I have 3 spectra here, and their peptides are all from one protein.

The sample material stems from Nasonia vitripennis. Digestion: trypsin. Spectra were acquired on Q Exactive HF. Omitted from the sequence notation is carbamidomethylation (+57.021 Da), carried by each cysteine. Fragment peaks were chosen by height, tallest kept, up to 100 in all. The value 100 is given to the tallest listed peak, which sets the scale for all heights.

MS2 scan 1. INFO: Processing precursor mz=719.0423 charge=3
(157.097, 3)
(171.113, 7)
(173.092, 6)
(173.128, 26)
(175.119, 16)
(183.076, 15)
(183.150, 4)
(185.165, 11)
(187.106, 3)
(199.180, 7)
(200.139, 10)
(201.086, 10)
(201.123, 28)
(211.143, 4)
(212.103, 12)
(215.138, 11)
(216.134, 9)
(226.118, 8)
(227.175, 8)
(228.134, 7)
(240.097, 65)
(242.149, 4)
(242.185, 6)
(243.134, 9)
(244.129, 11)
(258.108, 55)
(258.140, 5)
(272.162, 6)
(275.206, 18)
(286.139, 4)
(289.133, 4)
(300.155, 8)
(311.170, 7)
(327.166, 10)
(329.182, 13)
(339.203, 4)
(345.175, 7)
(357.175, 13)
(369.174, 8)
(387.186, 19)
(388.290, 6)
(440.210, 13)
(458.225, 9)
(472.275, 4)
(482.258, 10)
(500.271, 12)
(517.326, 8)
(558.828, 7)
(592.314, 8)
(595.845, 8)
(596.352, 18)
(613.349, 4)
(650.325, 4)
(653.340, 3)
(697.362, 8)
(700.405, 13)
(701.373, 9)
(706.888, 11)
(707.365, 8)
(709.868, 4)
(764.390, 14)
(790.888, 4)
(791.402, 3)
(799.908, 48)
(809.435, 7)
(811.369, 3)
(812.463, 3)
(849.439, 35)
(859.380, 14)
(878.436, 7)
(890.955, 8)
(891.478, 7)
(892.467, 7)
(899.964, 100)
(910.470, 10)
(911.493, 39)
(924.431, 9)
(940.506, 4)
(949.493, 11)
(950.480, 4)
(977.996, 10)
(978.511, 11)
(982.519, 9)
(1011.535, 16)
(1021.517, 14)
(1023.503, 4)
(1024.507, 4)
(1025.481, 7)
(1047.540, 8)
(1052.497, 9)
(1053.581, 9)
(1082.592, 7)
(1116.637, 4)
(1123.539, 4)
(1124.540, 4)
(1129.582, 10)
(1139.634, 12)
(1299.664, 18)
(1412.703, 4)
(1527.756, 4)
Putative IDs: {"(+42.01)-ASGVTVADICKTTYEEIKK": "probable"}
Matched peaks: y15^2 899.964, b3-H2O 240.097, b3 258.108, y13^2 799.908, y14^2 849.439, int. VT 201.123, int. VT-CO 173.128, int. TVAD 387.186, y10 1299.664, y2 275.206, y8 1011.535, b2-H2O 183.076, y18^2 1021.517, y12^2 764.390, b4 357.175, b5-H2O 440.210, a4 329.182, int. EEIK 500.271, y9 1139.634, y11^2 706.888, int. EI-CO 215.138, int. SGV 244.129, y16^2 949.493, y17^2 977.996, b2 201.086, int. EI 243.134, b5 458.225, int. ADI 300.155, int. SGV-H2O 226.118, y15-H2O^2 890.955, y4 517.326, y7-H2O 892.467, int. SGVT 345.175, int. VA 171.113, y6 809.435, a2 173.092, int. IK 242.185, y3 388.290, int. TVA 272.162, y10^2 650.325, int. VAD 286.139, y16-H2O^2 940.506, int. CK 289.133, y12 1527.756, y13-H2O^2 790.888, b15-NH3^2 811.369, y13-NH3^2 791.402, int. GV 157.097

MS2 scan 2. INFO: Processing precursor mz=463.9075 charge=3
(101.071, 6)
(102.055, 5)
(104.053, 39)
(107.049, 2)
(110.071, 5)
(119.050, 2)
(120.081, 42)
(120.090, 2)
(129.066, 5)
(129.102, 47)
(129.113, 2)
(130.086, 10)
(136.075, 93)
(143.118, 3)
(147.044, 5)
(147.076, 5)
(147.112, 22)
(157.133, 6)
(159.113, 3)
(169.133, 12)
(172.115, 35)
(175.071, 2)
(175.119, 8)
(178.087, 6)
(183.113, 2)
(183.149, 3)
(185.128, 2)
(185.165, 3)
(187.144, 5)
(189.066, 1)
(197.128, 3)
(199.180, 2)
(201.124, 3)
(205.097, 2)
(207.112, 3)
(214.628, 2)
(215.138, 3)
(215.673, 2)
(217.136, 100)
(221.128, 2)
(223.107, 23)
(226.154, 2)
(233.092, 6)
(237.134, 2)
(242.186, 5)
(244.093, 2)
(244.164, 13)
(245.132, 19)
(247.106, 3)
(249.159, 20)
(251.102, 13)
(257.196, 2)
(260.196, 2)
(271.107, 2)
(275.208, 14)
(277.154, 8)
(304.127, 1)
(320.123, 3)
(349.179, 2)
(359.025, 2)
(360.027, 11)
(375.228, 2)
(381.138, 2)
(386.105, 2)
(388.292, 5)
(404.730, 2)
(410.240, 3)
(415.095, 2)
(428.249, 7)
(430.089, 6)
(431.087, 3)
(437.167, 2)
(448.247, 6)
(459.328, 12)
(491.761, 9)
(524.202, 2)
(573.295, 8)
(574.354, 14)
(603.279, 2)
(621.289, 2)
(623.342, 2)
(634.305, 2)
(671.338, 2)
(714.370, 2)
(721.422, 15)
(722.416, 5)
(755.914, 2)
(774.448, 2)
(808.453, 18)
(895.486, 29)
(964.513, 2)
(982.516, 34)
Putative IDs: {"MLYSSSFDALKK": "confident"}
Matched peaks: a2 217.136, imm Y 136.075, y1-H2O 129.102, imm F 120.081, imm M 104.053, y9 982.516, y8 895.486, int. YS-CO 223.107, y1 147.112, int. LY-CO 249.159, b2 245.132, y7 808.453, y6 721.422, y5 574.354, y2 275.208, int. YS 251.102, y4 459.328, y1-NH3 130.086, y9^2 491.761, y10^2 573.295, int. LY 277.154, int. DALK 428.249, y8^2 448.247, int. AL-CO 157.133, int. YS-H2O 233.092, y3 388.292, int. LK 242.186, int. SS-CO 147.076, y2-H2O 257.196, int. AL 185.128, y9-H2O 964.513, int. SS 175.071, int. SSFD 437.167, y7^2 404.730

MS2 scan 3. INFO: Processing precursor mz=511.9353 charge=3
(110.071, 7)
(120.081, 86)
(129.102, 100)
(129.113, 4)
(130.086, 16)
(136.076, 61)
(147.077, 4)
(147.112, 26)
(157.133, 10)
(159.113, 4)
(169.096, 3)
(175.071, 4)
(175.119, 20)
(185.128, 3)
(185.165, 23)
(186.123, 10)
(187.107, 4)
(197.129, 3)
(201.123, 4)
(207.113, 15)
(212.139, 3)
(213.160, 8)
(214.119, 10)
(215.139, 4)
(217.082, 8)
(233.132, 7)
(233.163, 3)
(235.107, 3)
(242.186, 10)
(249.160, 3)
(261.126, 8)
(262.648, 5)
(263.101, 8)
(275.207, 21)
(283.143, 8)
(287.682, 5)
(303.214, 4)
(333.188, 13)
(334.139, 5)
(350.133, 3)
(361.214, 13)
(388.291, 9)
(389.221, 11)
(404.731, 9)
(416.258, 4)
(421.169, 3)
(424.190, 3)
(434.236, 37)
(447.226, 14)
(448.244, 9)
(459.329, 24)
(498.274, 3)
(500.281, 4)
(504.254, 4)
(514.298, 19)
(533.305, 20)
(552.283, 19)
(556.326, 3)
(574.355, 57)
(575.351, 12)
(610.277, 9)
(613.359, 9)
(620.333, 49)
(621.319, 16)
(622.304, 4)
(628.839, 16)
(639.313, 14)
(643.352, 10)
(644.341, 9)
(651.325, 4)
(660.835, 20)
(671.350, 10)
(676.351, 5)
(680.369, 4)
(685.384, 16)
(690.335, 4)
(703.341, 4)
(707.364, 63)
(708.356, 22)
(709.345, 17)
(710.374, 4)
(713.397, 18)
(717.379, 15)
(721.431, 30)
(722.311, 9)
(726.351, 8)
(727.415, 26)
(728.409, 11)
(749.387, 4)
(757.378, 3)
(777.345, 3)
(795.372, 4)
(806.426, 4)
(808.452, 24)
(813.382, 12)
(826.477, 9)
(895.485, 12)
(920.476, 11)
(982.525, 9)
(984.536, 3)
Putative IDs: {"KM(+15.99)LYSSSFDALKK": "confident"}
Matched peaks: y1-H2O 129.102, imm F 120.081, imm Y 136.076, y5 574.355, y6 721.431, y1 147.112, y4 459.329, y7 808.452, y2 275.207, b4 552.283, y1-NH3 130.086, b5 639.313, int. FDAL 447.226, y6^2 361.214, b7 813.382, y8 895.485, b3 389.221, y3 388.291, y7^2 404.731, y8^2 448.244, y9 982.525, b6 726.351, y5^2 287.682, int. FDA 334.139, b7-H2O 795.372, int. SFD 350.133, b2-CH4SO 212.139, int. SFDA 421.169, int. M(+15.99)LY 424.190

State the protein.
ADF-H domain-containing protein (100113672, A0A7M7LJ61).

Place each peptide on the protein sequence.
ASGVTVADICKTTYEEIKK (2-20), KMLYSSSFDALKK (104-116), MLYSSSFDALKK (105-116).

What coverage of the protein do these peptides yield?
32 of 148 residues (22%).